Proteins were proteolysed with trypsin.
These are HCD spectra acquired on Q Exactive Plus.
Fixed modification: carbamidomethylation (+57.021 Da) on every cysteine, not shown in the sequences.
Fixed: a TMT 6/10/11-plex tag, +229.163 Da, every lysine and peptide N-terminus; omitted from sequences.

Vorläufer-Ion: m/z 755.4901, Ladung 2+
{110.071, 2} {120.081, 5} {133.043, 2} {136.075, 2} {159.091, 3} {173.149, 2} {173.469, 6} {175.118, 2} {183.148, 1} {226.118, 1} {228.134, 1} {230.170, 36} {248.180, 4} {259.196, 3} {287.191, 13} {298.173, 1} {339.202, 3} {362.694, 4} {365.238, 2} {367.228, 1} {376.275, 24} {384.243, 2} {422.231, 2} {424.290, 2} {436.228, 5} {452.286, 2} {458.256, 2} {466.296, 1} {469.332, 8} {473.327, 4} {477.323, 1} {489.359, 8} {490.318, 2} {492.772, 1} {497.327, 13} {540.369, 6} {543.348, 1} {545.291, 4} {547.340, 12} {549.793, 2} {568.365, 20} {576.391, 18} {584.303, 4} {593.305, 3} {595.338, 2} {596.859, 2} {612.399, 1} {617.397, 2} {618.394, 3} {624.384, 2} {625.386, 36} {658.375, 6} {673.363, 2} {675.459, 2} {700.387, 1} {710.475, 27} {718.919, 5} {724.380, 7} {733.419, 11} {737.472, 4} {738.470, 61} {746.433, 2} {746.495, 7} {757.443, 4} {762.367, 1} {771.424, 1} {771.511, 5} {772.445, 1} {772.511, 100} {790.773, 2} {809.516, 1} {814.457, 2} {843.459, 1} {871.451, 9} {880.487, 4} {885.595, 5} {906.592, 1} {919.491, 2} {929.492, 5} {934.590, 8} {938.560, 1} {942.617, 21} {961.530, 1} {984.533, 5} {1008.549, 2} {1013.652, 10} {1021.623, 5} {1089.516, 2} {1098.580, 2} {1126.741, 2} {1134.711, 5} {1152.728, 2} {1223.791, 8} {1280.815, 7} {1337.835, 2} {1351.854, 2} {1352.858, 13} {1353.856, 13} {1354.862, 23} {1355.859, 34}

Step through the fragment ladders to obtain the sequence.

The 2+ precursor ion, m/z 755.4901, has neutral mass 1508.966 Da.

Stepping through the y ions from the C-terminus, beginning from water plus a proton (19.018):
y1 376.275: +357.257 = K(+229.16)
y2 489.359: +113.084 = L/I
y3 576.391: +87.032 = S
y4 675.459: +99.068 = V
y5 772.511: +97.052 = P
y6 885.595: +113.084 = L/I
y7 942.617: +57.022 = G
y8 1013.652: +71.035 = A
y9 1126.741: +113.089 = L/I
y10 1223.791: +97.050 = P
The gap from the last y ion to the whole peptide (MH+) is 286.18, which corresponds to G with the terminal +229.16

b-ion series, N-terminus onward, starting at 1.007 (a proton):
b1 287.191: +286.184 = G with the terminal +229.16
b2 384.243: +97.052 = P
b3 497.327: +113.084 = L/I
b4 568.365: +71.038 = A
b5 625.386: +57.021 = G
b6 738.470: +113.084 = L/I
b8 934.590: +196.120 = perhaps P + V (order unknown)
b9 1021.623: +87.033 = S
b10 1134.711: +113.088 = L/I
Step from the last b ion to MH+ less water: 357.25 = K(+229.16)

The matching sequence is GPLAGIPVSLK, which has a calculated mass of 1508.970 Da. Telling L from I takes more than these masses.

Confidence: 0.99
Marked peaks:
- y1, 376.275
- y2, 489.359
- y3, 576.391
- y4, 675.459
- y5, 772.511
- y6, 885.595
- y7, 942.617
- y8, 1013.652
- y9, 1126.741
- y10, 1223.791
- y10++, 612.399
- b1, 287.191
- b2, 384.243
- b3, 497.327
- b4, 568.365
- b5, 625.386
- b6, 738.470
- b8, 934.590
- b9, 1021.623
- b10, 1134.711
- a1, 259.196
- a3, 469.332
- a4, 540.369
- a6, 710.475
- a8, 906.592
- internal PLAG, 339.202
- internal PLAGI, 452.286
- intact tag, 230.170
Another precursor seems to contribute: HVEEFLNSAQFWGNK, 3+, precursor 755.40. Ions: b2 466.296, y2 490.318, y3 547.340, b3 595.338, b4 724.380, y4 733.419, b5 871.451, y5 880.487, b6 984.533, y6 1008.549, b7 1098.580